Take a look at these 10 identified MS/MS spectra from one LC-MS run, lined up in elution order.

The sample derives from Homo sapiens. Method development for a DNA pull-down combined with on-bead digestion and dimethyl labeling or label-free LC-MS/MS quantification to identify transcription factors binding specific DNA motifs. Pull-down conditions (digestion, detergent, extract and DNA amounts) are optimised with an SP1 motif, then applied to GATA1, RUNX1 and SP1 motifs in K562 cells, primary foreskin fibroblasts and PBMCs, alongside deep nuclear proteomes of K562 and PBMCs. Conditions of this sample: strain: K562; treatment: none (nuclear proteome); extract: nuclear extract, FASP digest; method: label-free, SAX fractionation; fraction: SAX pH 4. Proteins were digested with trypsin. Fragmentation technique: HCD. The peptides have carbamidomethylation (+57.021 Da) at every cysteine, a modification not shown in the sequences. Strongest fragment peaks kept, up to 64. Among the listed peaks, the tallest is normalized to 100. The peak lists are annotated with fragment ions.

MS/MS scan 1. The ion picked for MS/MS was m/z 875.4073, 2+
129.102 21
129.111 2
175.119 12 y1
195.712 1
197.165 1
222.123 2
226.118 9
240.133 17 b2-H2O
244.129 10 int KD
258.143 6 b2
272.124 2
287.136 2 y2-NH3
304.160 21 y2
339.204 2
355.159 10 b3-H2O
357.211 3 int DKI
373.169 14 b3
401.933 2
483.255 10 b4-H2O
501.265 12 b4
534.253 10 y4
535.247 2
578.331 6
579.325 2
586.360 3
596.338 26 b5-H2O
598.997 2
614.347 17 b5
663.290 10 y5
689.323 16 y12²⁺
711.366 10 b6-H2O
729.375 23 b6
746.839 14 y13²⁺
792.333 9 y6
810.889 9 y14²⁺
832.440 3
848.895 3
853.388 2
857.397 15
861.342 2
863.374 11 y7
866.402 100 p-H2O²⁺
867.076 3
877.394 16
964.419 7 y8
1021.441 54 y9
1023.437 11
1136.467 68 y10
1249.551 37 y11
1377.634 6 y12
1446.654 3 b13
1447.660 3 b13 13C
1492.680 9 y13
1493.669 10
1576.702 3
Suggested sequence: EKDKIDGTAEETEER (99%)
PTMs: none
Chemical formula: C70H116N20O32
Monoisotopic mass: 1748.8065 Da
Matched intensity: 82%

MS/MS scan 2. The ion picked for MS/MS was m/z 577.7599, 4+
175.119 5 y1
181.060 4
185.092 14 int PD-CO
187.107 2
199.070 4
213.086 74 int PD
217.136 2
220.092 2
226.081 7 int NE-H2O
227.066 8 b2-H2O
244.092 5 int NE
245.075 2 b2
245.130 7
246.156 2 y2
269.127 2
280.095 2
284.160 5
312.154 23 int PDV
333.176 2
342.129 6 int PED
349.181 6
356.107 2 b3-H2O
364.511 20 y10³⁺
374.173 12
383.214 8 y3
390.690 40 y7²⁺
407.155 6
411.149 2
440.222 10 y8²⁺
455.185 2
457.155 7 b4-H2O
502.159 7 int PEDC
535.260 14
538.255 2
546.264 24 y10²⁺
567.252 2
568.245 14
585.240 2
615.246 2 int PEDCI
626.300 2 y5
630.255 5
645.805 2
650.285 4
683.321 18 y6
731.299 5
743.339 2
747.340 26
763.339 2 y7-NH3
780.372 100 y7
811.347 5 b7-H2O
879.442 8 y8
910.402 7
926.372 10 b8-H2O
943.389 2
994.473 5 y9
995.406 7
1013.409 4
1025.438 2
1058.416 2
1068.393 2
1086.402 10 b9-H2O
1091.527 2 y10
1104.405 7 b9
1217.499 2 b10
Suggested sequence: EDETKPEDCIPDVPGNEHAR (99%)
PTMs: only the fixed ones
Chemical formula: C94H146N28O38S
Monoisotopic mass: 2307.0074 Da
Matched intensity: 73%

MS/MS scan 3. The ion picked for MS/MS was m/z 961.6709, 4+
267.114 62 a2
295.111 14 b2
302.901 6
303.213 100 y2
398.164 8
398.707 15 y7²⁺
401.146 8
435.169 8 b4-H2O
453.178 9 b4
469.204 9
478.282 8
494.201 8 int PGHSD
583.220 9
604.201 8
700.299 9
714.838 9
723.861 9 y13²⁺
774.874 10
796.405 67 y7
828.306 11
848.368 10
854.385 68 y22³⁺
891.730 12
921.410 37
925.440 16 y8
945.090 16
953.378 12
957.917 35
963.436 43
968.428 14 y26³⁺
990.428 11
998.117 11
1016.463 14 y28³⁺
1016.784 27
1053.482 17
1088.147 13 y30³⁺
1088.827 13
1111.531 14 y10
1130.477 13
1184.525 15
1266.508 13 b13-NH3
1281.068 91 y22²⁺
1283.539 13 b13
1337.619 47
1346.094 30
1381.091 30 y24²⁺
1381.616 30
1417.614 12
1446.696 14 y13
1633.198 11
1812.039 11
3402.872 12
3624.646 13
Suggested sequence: YMGTESQGSAAAEPEDDSFHWTPHTSVEPGHSDKR (90%)
PTMs: none
Chemical formula: C163H235N47O60S
Monoisotopic mass: 3842.6503 Da
Matched intensity: 53%

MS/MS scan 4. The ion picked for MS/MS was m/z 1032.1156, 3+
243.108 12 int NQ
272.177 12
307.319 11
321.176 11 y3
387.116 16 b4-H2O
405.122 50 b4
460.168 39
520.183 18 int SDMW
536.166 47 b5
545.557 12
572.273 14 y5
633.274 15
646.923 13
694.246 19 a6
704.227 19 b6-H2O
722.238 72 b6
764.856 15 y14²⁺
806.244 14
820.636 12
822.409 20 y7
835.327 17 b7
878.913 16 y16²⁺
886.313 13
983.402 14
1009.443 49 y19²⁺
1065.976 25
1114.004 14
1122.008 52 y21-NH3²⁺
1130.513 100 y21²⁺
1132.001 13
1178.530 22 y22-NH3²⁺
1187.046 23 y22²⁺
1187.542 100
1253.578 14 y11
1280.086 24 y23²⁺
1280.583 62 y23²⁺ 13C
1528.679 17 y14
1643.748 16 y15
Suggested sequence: SDSDMWINQSSSLDSSTSSQEHLNHSSK (90%)
PTMs: none
Chemical formula: C124H192N38O53S
Monoisotopic mass: 3093.3218 Da
Matched intensity: 70%

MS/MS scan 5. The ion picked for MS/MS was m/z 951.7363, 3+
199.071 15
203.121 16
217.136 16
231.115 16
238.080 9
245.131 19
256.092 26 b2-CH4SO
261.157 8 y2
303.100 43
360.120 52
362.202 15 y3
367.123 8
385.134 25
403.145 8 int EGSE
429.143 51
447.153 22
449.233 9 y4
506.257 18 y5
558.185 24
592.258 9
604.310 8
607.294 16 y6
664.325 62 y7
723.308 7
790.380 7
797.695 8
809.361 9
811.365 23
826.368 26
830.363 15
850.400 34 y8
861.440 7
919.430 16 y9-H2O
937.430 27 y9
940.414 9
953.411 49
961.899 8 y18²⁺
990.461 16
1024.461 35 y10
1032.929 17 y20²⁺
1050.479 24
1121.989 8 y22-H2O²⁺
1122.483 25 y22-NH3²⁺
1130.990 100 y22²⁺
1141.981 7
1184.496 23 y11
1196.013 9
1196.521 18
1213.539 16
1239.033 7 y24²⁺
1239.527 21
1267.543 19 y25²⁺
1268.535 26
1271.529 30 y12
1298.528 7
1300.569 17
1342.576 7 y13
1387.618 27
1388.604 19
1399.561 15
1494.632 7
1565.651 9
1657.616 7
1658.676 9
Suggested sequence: (carb)-M(ox)EGSEPVAAHQGEEASCSSWGTGSTNK (90%)
PTMs: carbamylation on the N-terminus and oxidation on M1
Chemical formula: C113H173N35O48S2
Monoisotopic mass: 2852.1614 Da
Matched intensity: 41%

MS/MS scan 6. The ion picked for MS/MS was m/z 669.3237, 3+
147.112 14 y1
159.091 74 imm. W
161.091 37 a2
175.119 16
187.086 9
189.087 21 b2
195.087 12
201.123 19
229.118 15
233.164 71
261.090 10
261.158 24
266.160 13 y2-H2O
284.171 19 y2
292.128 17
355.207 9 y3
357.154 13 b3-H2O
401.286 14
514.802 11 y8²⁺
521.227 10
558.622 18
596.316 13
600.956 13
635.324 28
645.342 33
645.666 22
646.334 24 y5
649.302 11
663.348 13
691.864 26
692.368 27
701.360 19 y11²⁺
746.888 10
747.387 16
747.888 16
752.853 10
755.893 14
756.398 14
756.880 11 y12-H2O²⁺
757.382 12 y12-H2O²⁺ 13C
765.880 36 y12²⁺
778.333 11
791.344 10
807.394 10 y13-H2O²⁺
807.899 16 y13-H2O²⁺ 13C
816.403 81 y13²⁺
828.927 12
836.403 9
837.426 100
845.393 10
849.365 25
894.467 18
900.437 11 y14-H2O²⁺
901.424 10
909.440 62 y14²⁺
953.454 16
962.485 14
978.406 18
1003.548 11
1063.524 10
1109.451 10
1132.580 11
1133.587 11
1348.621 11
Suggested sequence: TSWTEEEDRIIYQAHK (99%)
PTMs: none
Chemical formula: C88H132N24O30
Monoisotopic mass: 2004.9541 Da
Matched intensity: 38%

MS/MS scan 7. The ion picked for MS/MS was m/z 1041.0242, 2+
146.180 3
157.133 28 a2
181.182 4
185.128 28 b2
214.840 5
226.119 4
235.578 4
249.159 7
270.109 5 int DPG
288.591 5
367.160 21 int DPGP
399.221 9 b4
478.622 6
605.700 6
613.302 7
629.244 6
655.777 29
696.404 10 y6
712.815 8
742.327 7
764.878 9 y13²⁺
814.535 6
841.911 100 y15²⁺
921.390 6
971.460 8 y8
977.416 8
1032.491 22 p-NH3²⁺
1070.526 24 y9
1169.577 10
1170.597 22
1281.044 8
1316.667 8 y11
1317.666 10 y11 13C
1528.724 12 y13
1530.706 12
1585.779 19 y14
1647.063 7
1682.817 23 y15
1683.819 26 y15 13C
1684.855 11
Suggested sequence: ALVDPGPDFVVCDEGHILK (99%)
PTMs: only the fixed ones
Chemical formula: C93H145N23O29S
Monoisotopic mass: 2080.0299 Da
Matched intensity: 66%

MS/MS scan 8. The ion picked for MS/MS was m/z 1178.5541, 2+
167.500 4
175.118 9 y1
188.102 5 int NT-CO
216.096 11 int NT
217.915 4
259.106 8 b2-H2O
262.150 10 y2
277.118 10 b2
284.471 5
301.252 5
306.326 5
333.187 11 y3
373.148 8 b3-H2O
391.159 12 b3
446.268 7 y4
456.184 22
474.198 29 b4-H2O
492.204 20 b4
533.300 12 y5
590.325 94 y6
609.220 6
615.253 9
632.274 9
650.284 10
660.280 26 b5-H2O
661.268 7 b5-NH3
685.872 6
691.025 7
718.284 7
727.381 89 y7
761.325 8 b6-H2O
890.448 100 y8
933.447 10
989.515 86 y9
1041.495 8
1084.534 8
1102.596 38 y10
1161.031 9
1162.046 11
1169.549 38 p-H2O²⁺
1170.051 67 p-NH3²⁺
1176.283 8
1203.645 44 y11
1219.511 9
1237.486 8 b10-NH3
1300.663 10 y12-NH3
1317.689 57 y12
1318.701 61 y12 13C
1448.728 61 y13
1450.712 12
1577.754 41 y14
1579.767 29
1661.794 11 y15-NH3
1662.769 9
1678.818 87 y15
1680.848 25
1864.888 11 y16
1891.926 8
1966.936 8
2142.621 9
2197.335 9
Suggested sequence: EFNTWTEMNTIVYHGSLASR (99%)
PTMs: none
Chemical formula: C104H154N28O33S
Monoisotopic mass: 2355.0954 Da
Matched intensity: 80%

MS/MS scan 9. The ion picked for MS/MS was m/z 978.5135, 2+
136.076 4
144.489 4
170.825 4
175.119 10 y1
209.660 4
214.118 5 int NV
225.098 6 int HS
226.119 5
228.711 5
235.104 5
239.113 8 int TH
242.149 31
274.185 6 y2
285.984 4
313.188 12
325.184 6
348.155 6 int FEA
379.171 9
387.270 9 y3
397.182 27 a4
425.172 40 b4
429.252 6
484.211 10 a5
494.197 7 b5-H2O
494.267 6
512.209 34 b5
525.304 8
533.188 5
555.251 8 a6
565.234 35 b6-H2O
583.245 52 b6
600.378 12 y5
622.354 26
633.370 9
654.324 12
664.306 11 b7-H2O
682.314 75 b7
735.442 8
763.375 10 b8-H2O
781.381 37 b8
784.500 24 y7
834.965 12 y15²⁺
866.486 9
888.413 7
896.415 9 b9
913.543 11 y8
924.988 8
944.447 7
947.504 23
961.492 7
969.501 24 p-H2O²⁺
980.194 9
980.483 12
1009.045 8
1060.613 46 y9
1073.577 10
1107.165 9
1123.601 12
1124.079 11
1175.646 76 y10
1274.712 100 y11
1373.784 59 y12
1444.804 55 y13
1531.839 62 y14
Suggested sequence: GETHSAVVDFEALNVIVR (99%)
PTMs: none
Chemical formula: C86H138N24O28
Monoisotopic mass: 1955.0112 Da
Matched intensity: 74%

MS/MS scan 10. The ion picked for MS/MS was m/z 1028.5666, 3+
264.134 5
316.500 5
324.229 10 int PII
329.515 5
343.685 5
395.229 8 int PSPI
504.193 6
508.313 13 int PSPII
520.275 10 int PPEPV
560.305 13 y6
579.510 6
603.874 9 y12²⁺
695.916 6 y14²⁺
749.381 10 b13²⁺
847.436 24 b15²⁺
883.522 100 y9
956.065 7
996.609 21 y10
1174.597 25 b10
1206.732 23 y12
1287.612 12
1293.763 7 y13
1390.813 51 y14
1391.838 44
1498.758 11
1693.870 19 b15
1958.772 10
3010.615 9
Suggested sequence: YPDLSLVKEEPPEPVPSPIIPILPSTAGK (90%)
PTMs: none
Chemical formula: C144H231N31O43
Monoisotopic mass: 3082.6842 Da
Matched intensity: 74%